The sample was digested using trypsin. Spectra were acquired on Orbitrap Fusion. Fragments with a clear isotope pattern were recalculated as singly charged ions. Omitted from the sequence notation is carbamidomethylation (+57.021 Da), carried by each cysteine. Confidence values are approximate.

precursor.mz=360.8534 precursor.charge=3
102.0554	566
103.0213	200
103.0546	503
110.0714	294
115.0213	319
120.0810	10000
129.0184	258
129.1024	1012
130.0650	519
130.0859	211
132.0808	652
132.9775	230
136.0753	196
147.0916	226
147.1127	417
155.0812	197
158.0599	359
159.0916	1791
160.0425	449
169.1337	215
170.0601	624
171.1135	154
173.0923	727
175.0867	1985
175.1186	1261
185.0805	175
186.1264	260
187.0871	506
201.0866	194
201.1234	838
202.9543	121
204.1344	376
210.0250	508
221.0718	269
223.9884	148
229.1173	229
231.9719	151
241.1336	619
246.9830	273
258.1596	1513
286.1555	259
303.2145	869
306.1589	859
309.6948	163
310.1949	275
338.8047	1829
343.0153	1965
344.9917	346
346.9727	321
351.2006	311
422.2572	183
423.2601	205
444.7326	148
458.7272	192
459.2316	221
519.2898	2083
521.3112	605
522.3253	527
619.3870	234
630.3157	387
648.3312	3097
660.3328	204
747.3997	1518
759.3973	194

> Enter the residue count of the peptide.
8 residues long.

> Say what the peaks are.
immonium F = 120.0810 | y5 = 648.3312 | y4 = 519.2898 | immonium W = 159.0916 | y6 = 747.3997 | WV-CO internal = 258.1596 | y1 = 175.1186 | y2 = 303.2145 | a2 = 306.1589 | VE-CO internal = 201.1234 | immonium E = 102.0554 | y5-H2O = 630.3157 | WV internal = 286.1555 | VE internal = 229.1173 | y7-NH3++ 13C = 459.2316 | y7-NH3++ = 458.7272

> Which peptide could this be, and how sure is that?
FWVESEKR
Match confidence: 98%

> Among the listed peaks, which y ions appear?
y1, y2, y4, y5 and y6.

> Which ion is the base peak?
Identity of m/z 120.0810: immonium F - the immonium ion of phenylalanine.

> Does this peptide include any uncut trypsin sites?
1 missed, following K7.

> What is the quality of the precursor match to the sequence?
Since the calculated m/z is 360.8539, the error works out to -1.5 ppm.